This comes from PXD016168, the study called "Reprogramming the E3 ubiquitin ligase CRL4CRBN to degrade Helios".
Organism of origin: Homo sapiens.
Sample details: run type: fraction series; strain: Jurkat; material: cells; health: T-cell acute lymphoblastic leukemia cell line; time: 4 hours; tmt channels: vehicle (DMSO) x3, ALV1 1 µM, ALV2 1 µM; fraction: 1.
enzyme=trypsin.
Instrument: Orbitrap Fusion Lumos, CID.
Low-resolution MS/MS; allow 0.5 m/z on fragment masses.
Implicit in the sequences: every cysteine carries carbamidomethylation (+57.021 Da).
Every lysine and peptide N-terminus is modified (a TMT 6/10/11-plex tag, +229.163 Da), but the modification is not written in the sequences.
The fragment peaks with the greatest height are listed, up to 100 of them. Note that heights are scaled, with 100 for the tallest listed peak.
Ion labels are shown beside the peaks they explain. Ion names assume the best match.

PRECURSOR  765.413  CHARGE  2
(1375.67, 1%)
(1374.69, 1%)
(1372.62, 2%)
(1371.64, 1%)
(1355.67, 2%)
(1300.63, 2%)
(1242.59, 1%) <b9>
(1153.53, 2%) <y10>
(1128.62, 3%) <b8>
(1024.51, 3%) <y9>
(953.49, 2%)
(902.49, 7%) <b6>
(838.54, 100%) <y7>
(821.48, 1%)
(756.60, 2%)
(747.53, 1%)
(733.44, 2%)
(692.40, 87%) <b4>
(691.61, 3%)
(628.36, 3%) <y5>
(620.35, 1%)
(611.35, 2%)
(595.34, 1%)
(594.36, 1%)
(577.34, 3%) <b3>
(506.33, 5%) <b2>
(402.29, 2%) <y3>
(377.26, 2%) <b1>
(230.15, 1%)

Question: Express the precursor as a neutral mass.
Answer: Using (m/z − 1.00728) × 2, the mass is 1528.811 Da.

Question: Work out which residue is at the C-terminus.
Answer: It is arginine (R).

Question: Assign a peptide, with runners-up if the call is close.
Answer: FEADPLPENIR
Match confidence: 99%

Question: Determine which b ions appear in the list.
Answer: b1, b2, b3, b4, b6, b8 and b9.

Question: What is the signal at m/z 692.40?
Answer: What appears at m/z 692.40 is b4, namely the first 4 residues (FEAD), charge 1+.

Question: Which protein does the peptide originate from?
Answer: Phosphatidylinositol 4-kinase type 2-beta (PI4K2B, Q8TCG2), residues 273 to 283.

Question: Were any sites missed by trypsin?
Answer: The peptide contains none.